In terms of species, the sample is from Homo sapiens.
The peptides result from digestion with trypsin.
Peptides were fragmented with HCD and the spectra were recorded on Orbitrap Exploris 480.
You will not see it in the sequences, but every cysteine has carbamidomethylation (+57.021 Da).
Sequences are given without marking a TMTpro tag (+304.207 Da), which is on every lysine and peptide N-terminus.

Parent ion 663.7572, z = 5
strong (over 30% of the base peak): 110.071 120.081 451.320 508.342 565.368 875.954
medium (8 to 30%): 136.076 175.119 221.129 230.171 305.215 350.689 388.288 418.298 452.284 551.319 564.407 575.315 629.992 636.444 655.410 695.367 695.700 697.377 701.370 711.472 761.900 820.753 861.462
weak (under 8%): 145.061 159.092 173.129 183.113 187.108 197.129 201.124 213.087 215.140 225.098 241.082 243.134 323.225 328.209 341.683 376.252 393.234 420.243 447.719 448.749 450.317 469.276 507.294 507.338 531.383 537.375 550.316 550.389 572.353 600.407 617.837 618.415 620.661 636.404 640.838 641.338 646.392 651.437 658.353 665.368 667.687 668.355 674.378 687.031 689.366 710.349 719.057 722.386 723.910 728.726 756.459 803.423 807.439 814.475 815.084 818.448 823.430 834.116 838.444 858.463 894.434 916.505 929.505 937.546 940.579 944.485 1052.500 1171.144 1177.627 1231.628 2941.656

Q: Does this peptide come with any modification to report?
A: No, none to report.

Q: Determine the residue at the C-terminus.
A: K, that is, lysine.

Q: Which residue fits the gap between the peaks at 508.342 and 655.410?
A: Subtraction gives 147.068, which matches the residue mass of phenylalanine (F) (147.068).

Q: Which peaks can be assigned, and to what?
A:
451.320,y1+
508.342,y2+
655.410,y3+
328.209,y3++
756.459,y4+
937.546,b5+
469.276,b5++
575.315,b7++
640.838,b8++
697.377,b9++
761.900,b10++
818.448,b11++
875.954,b12++
944.485,b13++
629.992,b13+++
667.687,b14+++
701.370,b15+++
820.753,b19+++
807.439,b4-NH3+
145.061,SG internal
173.129,SI-CO internal
183.113,SI-H2O internal
187.108,VS internal
197.129,LT-H2O internal
201.124,SI internal
213.087,PD internal
215.140,LT internal
243.134,LE internal
110.071,immonium H
120.081,immonium F
305.215,whole tag
641.338,b8++ iso1

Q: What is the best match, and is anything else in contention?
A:
1. RFESIPDMLELDHLTVSGDVTFGK	0.98

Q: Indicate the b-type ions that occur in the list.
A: b5, b7, b8, b9, b10, b11, b12, b13, b14, b15 and b19.

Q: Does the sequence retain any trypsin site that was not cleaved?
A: 1 missed, following R1.

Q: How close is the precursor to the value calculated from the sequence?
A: The calculated value is m/z 663.7575, and the resulting error is -0.5 ppm.

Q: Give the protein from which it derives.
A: UTP--glucose-1-phosphate uridylyltransferase (UGP2, Q16851), residues 445 to 468.